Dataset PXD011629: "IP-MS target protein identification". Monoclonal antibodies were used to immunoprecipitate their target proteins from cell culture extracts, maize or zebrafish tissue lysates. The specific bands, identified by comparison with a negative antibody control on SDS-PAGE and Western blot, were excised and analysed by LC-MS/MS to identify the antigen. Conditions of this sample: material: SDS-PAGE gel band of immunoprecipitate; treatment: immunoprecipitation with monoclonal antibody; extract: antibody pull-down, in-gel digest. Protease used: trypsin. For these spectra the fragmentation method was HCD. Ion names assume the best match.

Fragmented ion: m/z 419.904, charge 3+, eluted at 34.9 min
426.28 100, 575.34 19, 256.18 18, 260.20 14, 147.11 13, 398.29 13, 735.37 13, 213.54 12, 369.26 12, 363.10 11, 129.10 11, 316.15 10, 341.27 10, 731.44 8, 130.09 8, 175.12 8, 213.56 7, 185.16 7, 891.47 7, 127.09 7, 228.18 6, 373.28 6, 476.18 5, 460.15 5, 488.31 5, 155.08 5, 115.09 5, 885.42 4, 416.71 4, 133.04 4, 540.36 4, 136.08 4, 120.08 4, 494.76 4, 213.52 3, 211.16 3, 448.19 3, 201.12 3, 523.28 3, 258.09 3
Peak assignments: {"147.11": "y1 +K", "260.20": "y2 +L", "373.28": "y3 +I", "488.31": "y4 +D", "575.34": "y5 +S", "735.37": "y6 +C(cam)", "416.71": "y7++ +P", "256.18": "b2 +RV", "369.26": "b3 +L", "426.28": "b4 +G", "885.42": "b8", "129.10": "y1-H2O", "130.09": "y1-NH3", "120.08": "b2-NH3++", "228.18": "a2", "341.27": "a3", "398.29": "a4", "127.09": "internal GP-CO", "155.08": "internal GP", "258.09": "internal PC(cam)", "316.15": "internal SDI", "363.10": "internal C(cam)SD", "460.15": "internal PC(cam)SD", "476.18": "internal C(cam)SDI", "133.04": "imm. C(cam)"}
Potential peptides:
1. RVLGPC(cam)SDILK (prob. 0.99)
Backbone bonds with an ion: 9 of 10; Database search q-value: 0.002; Measured neutral mass: 1256.690 Da; Peptide ends: one end was not made by the enzyme; Residues the ladder does not order: R1-V2